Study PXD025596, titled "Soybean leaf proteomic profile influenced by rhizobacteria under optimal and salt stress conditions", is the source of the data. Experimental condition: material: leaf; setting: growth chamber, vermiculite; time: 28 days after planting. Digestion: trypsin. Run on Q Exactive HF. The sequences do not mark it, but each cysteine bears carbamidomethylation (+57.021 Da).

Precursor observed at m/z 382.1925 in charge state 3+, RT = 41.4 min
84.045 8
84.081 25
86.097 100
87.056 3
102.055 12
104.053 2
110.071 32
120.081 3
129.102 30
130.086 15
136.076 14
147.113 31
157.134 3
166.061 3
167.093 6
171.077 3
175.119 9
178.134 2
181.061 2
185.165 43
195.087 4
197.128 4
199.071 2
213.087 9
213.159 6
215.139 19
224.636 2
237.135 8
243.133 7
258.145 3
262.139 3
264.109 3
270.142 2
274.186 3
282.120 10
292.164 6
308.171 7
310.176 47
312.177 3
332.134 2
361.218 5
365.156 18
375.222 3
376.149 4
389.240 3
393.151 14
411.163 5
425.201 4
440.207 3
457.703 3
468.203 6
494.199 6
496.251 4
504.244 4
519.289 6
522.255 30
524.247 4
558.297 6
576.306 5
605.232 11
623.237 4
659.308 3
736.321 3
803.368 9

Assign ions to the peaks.
147.113	y1
310.176	y2
425.201	y3
522.255	y4
659.308	y5
803.368	y7
213.159	b2
129.102	y1-H2O
130.086	y1-NH3
292.164	y2-H2O
504.244	y4-H2O
457.703	y8-H2O^2
185.165	a2
167.093	internal-GH-CO
195.087	internal-GH
213.087	internal-PD
215.139	internal-LE-CO
243.133	internal-LE
264.109	internal-SGH-H2O
282.120	internal-SGH
376.149	internal-PDY
411.163	internal-ESGH
84.045	imm E-H2O
84.081	imm K-NH3
86.097	imm L/I
102.055	imm E
110.071	imm H
136.076	imm Y

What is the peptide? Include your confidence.
VLESGHPDYK (confidence 0.99)

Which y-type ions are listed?
y1, y2, y3, y4, y5 and y7.

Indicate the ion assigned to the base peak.
Peak at m/z 86.097, assigned imm L/I: the immonium ion of leucine or isoleucine.